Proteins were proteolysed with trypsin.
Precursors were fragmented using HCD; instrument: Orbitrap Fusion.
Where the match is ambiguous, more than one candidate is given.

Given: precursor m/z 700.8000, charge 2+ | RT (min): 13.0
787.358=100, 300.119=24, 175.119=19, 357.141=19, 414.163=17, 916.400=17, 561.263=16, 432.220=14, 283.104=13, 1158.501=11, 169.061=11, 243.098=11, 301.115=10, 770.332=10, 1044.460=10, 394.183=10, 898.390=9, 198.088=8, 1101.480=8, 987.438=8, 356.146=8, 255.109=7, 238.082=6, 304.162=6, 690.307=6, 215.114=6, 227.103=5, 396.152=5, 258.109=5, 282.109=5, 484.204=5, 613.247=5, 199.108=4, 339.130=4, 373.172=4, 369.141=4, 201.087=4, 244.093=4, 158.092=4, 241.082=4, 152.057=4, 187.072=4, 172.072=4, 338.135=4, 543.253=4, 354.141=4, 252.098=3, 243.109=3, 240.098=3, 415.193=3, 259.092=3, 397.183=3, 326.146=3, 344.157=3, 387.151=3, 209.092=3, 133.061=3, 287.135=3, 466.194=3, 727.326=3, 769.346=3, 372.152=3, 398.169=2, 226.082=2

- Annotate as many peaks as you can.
  y_1 +R (175.12), y_2 +E (304.16), y_3 +Q (432.22), y_4 +E (561.26), y_5 +E (690.31), y_6 +P (787.36), y_6(2+) (394.18), y_7 +E (916.40), y_8 +A (987.44), y_9 +G (1044.46), y_10 +G (1101.48), y_11 +G (1158.50), b_2 +[+42.0106]-AE (243.10), b_3 +G (300.12), b_4 +G (357.14), b_5 +G (414.16), y_1-NH3 (158.09), y_2-NH3 (287.14), y_3-NH3 (415.19), y_4-H2O (543.25), y_6-H2O (769.35), y_6-NH3 (770.33), y_7-H2O (898.39), b_3-H2O (282.11), b_4-H2O (339.13), b_5-H2O (396.15), internal-EG-H2O (169.06), internal-GGG (172.07), internal-EG (187.07), internal-EP-CO (199.11), internal-AE (201.09), internal-EP-H2O (209.09), internal-EGG-H2O (226.08), internal-EP (227.10), internal-EQ-H2O (240.10), internal-EE-H2O (241.08), internal-GGGA (243.11), internal-EGG (244.09), internal-EQ (258.11), internal-EE (259.09), internal-EGGG (301.12), internal-EPE-H2O (338.14), internal-EPE (356.15), internal-EEQ-H2O (369.14), internal-EEQ (387.15), internal-PEEQ (484.20), internal-PEEQE (613.25)

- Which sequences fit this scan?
  [+42.0106]-AEGGGAEPEEQER
Match confidence: confident

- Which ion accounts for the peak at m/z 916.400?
  The ion at m/z 916.400 is y_7, corresponding to the last 7 residues (EPEEQER), charge 1+.

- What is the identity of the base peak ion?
  The peak at m/z 787.358 is assigned to y_6, which represents the last 6 residues (PEEQER), charge 1+.